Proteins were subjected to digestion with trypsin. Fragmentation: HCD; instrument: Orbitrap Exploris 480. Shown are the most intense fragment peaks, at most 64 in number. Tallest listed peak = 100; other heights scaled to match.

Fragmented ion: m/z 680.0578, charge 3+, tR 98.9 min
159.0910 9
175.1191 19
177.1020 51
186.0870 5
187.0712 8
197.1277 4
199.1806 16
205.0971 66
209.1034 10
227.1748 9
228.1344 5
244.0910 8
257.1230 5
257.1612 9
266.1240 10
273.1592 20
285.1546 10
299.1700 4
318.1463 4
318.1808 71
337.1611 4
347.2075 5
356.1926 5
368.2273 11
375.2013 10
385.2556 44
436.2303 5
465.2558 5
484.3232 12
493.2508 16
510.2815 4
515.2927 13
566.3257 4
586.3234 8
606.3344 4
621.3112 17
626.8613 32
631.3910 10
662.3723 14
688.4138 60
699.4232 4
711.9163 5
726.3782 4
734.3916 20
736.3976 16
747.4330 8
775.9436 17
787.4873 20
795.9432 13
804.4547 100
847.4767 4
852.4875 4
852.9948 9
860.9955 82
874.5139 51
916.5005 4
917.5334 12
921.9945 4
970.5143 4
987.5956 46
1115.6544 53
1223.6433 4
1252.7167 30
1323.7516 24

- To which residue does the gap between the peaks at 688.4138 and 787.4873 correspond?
  That is a gap of 99.0735, so it matches valine (V) (residue mass 99.0684).

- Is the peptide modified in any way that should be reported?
  None.

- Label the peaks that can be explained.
  175.1191: y1 +R | 385.2556: y3 +PI | 484.3232: y4 +V | 631.3910: y5 +F | 688.4138: y6 +G | 787.4873: y7 +V | 874.5139: y8 +S | 987.5956: y9 +L | 1115.6544: y10 +Q | 1252.7167: y11 +H | 626.8613: y11^2+ | 1323.7516: y12 +A | 711.9163: y13^2+ +V | 747.4330: y14^2+ +A | 775.9436: y15^2+ +G | 804.4547: y16^2+ +G | 860.9955: y17^2+ +L | 917.5334: y18^2+ +I | 205.0971: b2 +GF | 318.1808: b3 +I | 368.2273: y3-NH3 | 795.9432: y16-NH3^2+ | 852.4875: y17-NH3^2+ | 177.1020: a2 | 186.0870: internal GGA | 197.1277: internal VP | 199.1806: internal IL-CO | 209.1034: internal AH | 227.1748: internal IL | 228.1344: internal LGG | 266.1240: internal HQ | 285.1546: internal GGAV | 299.1700: internal LGGA | 337.1611: internal AHQ | 436.2303: internal VAHQ

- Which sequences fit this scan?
  GFILGGAVAHQLSVGFVPIR (99%)

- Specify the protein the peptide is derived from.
  Adenine phosphoribosyltransferase (apt, A1B843), residues 71 to 90.

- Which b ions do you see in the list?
  b2 and b3.

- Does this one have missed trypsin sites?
  It has none.